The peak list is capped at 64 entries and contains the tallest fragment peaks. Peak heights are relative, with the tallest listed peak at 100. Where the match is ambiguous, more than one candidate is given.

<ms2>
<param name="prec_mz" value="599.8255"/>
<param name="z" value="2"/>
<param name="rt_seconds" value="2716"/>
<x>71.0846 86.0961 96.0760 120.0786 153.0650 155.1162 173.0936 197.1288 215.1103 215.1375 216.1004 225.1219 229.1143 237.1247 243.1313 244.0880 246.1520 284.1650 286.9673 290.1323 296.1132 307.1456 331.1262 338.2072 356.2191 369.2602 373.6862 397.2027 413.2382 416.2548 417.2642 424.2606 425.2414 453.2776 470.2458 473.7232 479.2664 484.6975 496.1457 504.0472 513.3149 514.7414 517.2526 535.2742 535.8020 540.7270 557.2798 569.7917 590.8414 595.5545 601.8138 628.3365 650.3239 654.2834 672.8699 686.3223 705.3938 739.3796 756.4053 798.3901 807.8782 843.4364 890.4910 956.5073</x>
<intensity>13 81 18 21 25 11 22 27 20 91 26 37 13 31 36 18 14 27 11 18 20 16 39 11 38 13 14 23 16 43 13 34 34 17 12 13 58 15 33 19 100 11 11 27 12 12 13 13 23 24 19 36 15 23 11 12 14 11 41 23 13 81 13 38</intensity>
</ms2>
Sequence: ELLSQDPGLAR
Match confidence: 99%
Mods: none
Molecular formula: C51H87N15O18
Mass error: +0.9 ppm
Bonds covered: 7 of 10
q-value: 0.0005
Order taken from the database: E1-L2, G8-L9, A10-R11
Interpreted peaks: 513.3149 y5 | 215.1375 a2 | 843.4364 y8 | 86.0961 Imm-L/I | 416.2548 y4 | 756.4053 y7 | 356.2191 b3 | 956.5073 y9 | 225.1219 b2-H2O | 628.3365 y6 | 243.1313 b2 | 425.2414 b4-H2O | 246.1520 y2 | 470.2458 y9-NH3^2 | 686.3223 b6 | 338.2072 b3-H2O | 739.3796 y7-NH3

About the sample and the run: Sample species: Morus alba. Experimental condition: material: suspension culture cells; extract: total protein, phenol extraction, tryptic digest. The protein sample was treated with trypsin for digestion. MS instrument: 6550 iFunnel Q-TOF LC/MS | fragmentation: CID.